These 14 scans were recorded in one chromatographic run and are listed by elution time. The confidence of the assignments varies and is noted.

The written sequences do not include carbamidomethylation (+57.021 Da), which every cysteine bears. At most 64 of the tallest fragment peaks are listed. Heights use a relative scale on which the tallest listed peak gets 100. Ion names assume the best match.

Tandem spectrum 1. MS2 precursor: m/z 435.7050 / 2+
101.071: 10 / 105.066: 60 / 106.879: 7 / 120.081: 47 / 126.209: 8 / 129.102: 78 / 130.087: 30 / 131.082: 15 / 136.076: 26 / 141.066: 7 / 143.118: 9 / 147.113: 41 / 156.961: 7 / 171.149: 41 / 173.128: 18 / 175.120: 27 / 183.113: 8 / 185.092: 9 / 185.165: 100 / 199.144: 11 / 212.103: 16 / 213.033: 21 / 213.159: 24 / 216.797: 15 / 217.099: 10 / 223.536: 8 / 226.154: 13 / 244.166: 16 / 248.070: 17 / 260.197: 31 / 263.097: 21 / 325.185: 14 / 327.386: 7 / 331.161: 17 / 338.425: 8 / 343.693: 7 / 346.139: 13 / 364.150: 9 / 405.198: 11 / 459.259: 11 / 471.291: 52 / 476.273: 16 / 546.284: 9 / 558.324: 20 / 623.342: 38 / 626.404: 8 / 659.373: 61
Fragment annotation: 147.113 -> y1+; 260.197 -> y2+; 476.273 -> y4+; 623.342 -> y5+; 248.070 -> b2+; 129.102 -> y1-H2O+; 130.087 -> y1-NH3+; 346.139 -> int(FSE-H2O); 364.150 -> int(FSE); 120.081 -> F immonium
Sequences that fit:
1) SCFSEIK - 55%
2) another sequence or form - 45%

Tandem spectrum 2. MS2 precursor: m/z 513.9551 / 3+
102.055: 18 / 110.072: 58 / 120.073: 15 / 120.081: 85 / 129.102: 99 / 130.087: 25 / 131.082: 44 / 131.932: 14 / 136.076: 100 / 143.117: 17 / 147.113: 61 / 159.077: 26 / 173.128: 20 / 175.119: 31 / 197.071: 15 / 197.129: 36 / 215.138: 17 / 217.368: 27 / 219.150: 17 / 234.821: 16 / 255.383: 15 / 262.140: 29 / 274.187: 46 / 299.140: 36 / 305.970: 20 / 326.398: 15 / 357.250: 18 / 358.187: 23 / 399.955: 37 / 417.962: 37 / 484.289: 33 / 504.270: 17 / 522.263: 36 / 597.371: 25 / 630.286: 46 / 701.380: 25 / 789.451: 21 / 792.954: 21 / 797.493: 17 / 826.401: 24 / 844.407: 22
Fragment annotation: 147.113 -> y1+; 484.289 -> y4+; 597.371 -> y5+; 797.493 -> y7+; 159.077 -> b2+; 630.286 -> b6+; 844.407 -> b8+; 129.102 -> y1-H2O+; 130.087 -> y1-NH3+; 826.401 -> b8-H2O+; 131.082 -> a2+; 102.055 -> E immonium; 110.072 -> H immonium
Sequences that fit:
1) SAGREEITVIHSIK - 95%

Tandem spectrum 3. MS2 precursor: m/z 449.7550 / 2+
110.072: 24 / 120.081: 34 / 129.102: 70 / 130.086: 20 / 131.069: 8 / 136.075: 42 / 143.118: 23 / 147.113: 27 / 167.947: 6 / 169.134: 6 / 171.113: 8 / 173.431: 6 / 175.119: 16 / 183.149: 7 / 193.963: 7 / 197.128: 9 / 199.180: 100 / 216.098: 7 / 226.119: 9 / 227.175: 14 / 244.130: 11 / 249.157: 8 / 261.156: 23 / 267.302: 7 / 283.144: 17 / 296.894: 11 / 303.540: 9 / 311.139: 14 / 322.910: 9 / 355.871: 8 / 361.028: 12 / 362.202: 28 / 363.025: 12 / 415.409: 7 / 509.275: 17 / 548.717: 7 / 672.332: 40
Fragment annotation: 147.113 -> y1+; 261.156 -> y2+; 362.202 -> y3+; 509.275 -> y4+; 672.332 -> y5+; 227.175 -> b2+; 129.102 -> y1-H2O+; 130.086 -> y1-NH3+; 244.130 -> y2-NH3+; 199.180 -> a2+; 216.098 -> int(TN); 283.144 -> int(YF-CO); 311.139 -> int(YF); 120.081 -> F immonium; 136.075 -> Y immonium
Sequences that fit:
1) LIYFTNK - 90%

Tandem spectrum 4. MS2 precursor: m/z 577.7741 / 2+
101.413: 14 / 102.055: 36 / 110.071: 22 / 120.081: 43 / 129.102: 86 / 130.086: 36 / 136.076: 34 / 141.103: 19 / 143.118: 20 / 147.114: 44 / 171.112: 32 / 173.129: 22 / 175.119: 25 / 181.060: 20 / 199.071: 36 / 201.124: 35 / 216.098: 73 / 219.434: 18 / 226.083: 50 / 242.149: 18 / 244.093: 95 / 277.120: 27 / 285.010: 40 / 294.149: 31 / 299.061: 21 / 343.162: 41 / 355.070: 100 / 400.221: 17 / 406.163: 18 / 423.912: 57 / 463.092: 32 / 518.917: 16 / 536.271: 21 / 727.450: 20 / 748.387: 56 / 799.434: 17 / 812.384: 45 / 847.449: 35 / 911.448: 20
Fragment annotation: 147.114 -> y1+; 294.149 -> y2+; 536.271 -> y4+; 812.384 -> y6+; 911.448 -> y7+; 244.093 -> b2+; 343.162 -> b3+; 129.102 -> y1-H2O+; 130.086 -> y1-NH3+; 277.120 -> y2-NH3+; 748.387 -> y6-CH4SO+; 226.083 -> b2-H2O+; 216.098 -> a2+; 406.163 -> int(FEE); 102.055 -> E immonium; 120.081 -> F immonium
Sequences that fit:
1) NEVFEELM(ox)K - 85%
2) another sequence or form - 15%

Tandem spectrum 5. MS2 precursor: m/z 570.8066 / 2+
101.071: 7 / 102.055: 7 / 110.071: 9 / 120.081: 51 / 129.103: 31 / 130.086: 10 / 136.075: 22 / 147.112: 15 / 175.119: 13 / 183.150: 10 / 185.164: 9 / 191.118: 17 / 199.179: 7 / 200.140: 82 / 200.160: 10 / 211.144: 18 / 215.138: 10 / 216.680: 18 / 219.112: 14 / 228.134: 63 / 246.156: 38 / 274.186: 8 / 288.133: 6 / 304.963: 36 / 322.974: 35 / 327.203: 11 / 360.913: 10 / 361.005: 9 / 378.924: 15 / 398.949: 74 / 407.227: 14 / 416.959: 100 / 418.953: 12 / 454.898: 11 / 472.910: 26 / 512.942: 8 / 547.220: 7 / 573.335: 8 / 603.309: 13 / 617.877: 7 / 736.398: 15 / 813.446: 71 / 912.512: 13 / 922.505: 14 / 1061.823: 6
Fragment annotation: 175.119 -> y1+; 274.186 -> y2+; 573.335 -> y5+; 736.398 -> y6+; 922.505 -> y8+; 219.112 -> b2+; 288.133 -> b3-H2O+; 191.118 -> a2+; 102.055 -> E immonium; 120.081 -> F immonium; 136.075 -> Y immonium
Sequences that fit:
1) FASVYGLEVR - 85%
2) another sequence or form - 15%

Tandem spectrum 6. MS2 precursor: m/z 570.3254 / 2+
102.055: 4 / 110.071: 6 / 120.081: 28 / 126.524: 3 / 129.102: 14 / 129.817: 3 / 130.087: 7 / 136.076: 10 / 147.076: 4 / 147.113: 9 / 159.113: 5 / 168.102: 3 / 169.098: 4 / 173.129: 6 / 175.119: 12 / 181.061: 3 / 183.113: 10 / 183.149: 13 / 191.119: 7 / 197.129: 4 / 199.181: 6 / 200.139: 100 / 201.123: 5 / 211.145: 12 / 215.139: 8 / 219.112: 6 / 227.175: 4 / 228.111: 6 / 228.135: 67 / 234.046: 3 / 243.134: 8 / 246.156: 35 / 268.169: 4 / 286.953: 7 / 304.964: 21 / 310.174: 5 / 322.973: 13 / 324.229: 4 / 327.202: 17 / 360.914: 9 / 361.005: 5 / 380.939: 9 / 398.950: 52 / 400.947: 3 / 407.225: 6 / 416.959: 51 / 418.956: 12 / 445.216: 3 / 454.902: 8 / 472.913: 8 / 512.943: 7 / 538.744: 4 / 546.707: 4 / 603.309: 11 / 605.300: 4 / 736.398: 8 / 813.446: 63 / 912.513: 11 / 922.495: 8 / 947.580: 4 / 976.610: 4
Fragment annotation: 175.119 -> y1+; 246.156 -> y2+; 603.309 -> y5+; 813.446 -> y7+; 407.225 -> y7++; 912.513 -> y8+; 228.135 -> b2+; 327.202 -> b3+; 310.174 -> b3-NH3+; 200.139 -> a2+; 183.149 -> int(PI-CO); 197.129 -> int(VP); 199.181 -> int(II-CO); 211.145 -> int(PI); 215.139 -> int(IE-CO); 227.175 -> int(II); 243.134 -> int(IE); 324.229 -> int(PII); 102.055 -> E immonium
Sequences that fit:
1) NIVPIIEDAR - 65%
2) another sequence or form - 35%

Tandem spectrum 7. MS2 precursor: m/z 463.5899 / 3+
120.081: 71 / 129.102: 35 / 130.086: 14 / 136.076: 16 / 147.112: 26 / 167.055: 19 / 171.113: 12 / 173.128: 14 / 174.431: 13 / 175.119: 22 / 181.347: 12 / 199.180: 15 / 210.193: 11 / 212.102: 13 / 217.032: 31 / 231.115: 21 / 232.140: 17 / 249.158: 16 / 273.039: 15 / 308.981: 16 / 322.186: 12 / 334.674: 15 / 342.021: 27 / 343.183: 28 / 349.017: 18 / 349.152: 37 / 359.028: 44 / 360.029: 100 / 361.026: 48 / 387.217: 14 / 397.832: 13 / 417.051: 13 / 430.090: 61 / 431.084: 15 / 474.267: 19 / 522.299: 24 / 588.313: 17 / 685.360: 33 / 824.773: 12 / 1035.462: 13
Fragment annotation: 175.119 -> y1+; 232.140 -> y2+; 474.267 -> y4+; 588.313 -> y5+; 685.360 -> y6+; 343.183 -> y6++; 334.674 -> y6-NH3++; 120.081 -> F immonium
Sequences that fit:
1) KVEFSLPNLEGR - 90%

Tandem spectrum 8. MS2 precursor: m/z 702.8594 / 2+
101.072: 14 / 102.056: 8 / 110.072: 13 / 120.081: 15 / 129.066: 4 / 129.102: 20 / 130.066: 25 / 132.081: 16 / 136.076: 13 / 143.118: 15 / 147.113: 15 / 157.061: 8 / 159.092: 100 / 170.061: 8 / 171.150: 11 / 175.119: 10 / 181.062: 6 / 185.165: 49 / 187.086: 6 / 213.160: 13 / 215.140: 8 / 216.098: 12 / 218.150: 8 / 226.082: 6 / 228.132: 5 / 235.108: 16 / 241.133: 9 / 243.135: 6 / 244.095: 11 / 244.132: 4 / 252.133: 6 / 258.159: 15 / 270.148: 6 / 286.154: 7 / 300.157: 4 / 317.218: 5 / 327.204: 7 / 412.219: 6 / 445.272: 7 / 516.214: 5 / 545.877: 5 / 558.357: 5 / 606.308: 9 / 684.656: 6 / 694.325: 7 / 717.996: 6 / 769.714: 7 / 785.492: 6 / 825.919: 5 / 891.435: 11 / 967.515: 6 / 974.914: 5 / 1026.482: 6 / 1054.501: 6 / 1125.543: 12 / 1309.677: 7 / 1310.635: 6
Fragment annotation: 147.113 -> y1+; 218.150 -> y2+; 317.218 -> y3+; 445.272 -> y4+; 558.357 -> y5+; 785.492 -> y7+; 129.102 -> y1-H2O+; 235.108 -> a2+; 101.072 -> Q immonium; 102.056 -> E immonium; 120.081 -> F immonium
Sequences that fit:
1) DFNNENLIQVAK - 90%

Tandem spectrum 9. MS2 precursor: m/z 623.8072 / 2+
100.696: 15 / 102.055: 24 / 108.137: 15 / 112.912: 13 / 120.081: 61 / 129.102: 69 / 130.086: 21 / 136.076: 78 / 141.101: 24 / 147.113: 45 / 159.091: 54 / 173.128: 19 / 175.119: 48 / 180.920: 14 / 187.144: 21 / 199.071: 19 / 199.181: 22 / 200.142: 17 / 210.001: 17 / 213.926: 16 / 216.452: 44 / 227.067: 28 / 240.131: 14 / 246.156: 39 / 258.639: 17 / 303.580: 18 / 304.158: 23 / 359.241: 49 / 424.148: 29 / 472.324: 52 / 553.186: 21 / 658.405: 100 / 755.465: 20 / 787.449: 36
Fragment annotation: 175.119 -> y1+; 246.156 -> y2+; 359.241 -> y3+; 472.324 -> y4+; 658.405 -> y5+; 787.449 -> y6+; 227.067 -> b2-H2O+; 102.055 -> a1+; 159.091 -> W immonium
Sequences that fit:
1) EDNTEWIIAR - 98%

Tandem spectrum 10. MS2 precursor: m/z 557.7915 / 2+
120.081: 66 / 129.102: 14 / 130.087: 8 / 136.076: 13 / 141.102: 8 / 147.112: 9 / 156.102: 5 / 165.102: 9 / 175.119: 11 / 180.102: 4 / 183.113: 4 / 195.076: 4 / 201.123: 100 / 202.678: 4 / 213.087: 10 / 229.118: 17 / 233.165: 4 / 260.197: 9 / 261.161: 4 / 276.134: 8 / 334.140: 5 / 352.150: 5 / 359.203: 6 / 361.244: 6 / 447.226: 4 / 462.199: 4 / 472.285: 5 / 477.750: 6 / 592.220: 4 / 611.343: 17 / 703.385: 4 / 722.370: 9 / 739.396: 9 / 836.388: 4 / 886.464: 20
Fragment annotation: 147.112 -> y1+; 260.197 -> y2+; 361.244 -> y3+; 611.343 -> y5+; 739.396 -> y6+; 886.464 -> y7+; 229.118 -> b2+; 129.102 -> y1-H2O+; 130.087 -> y1-NH3+; 722.370 -> y6-NH3+; 201.123 -> a2+; 233.165 -> int(IF-CO); 261.161 -> int(IF); 276.134 -> int(FQ); 334.140 -> int(SYT-H2O); 352.150 -> int(SYT); 120.081 -> F immonium; 136.076 -> Y immonium
Sequences that fit:
1) DIFQSYTLK - 95%

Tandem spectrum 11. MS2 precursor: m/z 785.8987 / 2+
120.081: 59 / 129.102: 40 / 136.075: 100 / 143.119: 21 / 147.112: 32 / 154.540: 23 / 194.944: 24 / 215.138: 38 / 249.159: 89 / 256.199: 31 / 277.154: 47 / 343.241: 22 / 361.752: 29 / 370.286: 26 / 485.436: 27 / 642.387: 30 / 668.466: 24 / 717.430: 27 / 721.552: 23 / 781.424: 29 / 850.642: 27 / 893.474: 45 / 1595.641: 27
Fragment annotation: nothing assigned
Sequences that fit: no reliable match

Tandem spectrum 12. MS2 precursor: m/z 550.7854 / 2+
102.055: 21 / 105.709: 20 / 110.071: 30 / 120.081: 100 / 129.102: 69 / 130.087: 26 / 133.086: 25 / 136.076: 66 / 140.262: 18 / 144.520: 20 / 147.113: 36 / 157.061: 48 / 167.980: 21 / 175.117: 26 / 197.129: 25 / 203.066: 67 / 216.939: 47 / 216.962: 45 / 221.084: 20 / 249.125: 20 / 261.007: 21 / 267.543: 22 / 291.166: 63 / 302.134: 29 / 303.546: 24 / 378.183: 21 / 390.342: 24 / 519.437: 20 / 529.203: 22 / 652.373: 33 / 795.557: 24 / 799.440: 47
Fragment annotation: 147.113 -> y1+; 291.166 -> y3+; 652.373 -> y6+; 799.440 -> y7+; 203.066 -> b2+; 302.134 -> b3+; 129.102 -> y1-H2O+; 130.087 -> y1-NH3+; 120.081 -> F immonium
Sequences that fit:
1) SDVFTFISGK - 85%
2) another sequence or form - 15%

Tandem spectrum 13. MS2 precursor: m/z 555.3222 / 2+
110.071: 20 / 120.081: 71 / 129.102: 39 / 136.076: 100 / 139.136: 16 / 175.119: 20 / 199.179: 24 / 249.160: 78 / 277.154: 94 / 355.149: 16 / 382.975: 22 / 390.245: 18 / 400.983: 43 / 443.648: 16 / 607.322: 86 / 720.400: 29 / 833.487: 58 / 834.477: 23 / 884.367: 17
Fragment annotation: 175.119 -> y1+; 607.322 -> y5+; 720.400 -> y6+; 833.487 -> y7+; 277.154 -> b2+; 390.245 -> b3+; 249.160 -> a2+; 120.081 -> F immonium; 136.076 -> Y immonium
Sequences that fit:
1) YLILPFTSR - 80%
2) another sequence or form - 20%

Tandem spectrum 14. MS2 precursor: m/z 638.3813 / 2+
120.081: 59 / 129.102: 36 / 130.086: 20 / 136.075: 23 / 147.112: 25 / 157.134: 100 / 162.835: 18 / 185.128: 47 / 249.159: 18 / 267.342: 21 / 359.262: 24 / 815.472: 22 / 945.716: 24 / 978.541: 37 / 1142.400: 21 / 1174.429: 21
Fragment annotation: 147.112 -> y1+; 359.262 -> y3+; 815.472 -> y7+; 978.541 -> y8+; 185.128 -> b2+; 129.102 -> y1-H2O+; 130.086 -> y1-NH3+; 157.134 -> a2+; 136.075 -> Y immonium
Sequences that fit:
1) ALIYDDLLVIK - 95%

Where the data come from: The sample under study is from Anncaliia algerae. Recorded for this sample: material: purified polar tubes from germinated spores; extract: total extract: 2.5% SDS with 100 mM DTT. Proteolysis: trypsin. Acquisition: HCD on Q Exactive HF.